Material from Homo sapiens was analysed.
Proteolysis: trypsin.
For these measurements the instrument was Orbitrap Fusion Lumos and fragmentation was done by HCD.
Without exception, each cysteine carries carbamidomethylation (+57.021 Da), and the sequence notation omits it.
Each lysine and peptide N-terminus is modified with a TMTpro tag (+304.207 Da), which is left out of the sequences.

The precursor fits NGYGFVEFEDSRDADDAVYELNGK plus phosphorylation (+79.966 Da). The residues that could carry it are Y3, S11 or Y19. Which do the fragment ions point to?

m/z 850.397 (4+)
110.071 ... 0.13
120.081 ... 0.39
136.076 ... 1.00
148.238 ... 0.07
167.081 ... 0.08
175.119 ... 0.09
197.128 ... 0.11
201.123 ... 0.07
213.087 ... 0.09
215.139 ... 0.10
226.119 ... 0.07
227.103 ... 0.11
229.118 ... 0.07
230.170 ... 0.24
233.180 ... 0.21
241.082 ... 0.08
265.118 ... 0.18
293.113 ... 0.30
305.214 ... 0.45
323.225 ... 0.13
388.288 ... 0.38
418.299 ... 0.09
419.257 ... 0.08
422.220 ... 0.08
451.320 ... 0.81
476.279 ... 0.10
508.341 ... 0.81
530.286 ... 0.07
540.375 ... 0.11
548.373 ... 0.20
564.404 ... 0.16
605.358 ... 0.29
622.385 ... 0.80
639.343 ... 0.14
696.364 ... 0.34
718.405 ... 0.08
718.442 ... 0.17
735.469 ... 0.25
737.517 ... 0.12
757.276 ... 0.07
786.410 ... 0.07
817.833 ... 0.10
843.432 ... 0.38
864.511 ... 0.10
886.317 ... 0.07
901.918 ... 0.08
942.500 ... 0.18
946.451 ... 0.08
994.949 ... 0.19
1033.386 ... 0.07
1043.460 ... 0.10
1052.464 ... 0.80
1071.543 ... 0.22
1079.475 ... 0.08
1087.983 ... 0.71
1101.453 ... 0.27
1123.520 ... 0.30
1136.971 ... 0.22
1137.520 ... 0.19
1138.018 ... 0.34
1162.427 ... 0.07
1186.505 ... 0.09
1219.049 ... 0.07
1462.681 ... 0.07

The site turns out to be S11: NGYGFVEFEDS[Phospho]RDADDAVYELNGK. Fits S11, not Y3: b4 at 696.364, b5 at 843.432 and b7 at 1071.543. Ion evidence (b16²⁺ at 1101.453, b17²⁺ at 1136.971 and b18²⁺ at 1186.505) fits S11, not Y19.

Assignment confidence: 99%
Annotated peaks: Y immonium at 136.076; y2 at 508.341; y1 at 451.320; y3 at 622.385; b16-H3PO4²⁺ at 1052.464; b17-H3PO4²⁺ at 1087.983; tag ion at 305.214; F immonium at 120.081; b5 at 843.432; b4 at 696.364; b18-H3PO4²⁺ iso1 at 1138.018; internal YE at 293.113; y3-NH3 at 605.358; b16²⁺ at 1101.453; y4 at 735.469; b17²⁺ at 1136.971; b7 at 1071.543; b15-H3PO4²⁺ at 994.949; b18-H3PO4²⁺ at 1137.520; internal YE-CO at 265.118; b6 at 942.500; y4-NH3 at 718.442; b3 at 639.343; y5 at 864.511; b2 at 476.279; b18²⁺ at 1186.505; b13-H3PO4²⁺ at 901.918; b1 at 419.257; b10 at 1462.681; internal VE-CO at 201.123; b19-H3PO4²⁺ at 1219.049; internal VE at 229.118